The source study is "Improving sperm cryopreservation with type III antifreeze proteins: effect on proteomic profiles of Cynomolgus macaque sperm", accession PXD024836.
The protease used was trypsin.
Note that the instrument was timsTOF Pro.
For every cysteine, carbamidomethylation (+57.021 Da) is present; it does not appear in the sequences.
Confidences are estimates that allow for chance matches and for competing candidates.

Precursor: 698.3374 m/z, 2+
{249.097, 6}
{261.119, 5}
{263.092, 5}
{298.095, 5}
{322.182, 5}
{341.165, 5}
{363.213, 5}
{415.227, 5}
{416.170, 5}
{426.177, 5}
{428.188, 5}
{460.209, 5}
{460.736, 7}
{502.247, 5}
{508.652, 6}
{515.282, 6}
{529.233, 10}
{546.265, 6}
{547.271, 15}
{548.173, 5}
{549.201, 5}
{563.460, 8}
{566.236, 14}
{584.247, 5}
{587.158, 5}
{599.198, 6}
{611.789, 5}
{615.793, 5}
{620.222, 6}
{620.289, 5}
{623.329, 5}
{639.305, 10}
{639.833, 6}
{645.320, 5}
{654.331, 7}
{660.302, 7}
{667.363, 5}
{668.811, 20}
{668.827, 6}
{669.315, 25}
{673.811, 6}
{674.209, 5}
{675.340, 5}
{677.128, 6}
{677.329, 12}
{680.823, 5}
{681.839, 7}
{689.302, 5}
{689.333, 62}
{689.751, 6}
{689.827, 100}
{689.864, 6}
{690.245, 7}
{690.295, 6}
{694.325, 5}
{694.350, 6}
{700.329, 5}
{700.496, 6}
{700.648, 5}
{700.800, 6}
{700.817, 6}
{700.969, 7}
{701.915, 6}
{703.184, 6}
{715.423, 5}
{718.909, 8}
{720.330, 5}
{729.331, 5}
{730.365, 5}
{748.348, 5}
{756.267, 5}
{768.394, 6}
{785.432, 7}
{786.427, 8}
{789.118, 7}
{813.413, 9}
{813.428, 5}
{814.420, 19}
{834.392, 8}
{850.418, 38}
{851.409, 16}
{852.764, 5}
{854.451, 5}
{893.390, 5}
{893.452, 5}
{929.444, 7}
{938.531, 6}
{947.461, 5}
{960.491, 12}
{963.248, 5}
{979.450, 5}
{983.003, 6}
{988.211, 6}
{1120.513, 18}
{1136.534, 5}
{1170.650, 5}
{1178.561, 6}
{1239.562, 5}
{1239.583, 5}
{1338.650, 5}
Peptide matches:
1. RPYEPGIFCTR: very strong
Mass error: -11.6 ppm
Cleavages seen: 7 of 10
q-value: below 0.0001
Observed mass: 1394.660 Da
Identified fragments: b4-NH3 at 529.233; b4 at 546.265; y4-NH3 at 566.236; y10-NH3^2 at 611.789; y10^2 at 620.289; p-H2O^2 at 689.333; p-NH3^2 at 689.827; b6 at 700.329; b7 at 813.428; y7 at 850.418; b8 at 960.491; y8 at 979.450; b9 at 1120.513; y10 at 1239.583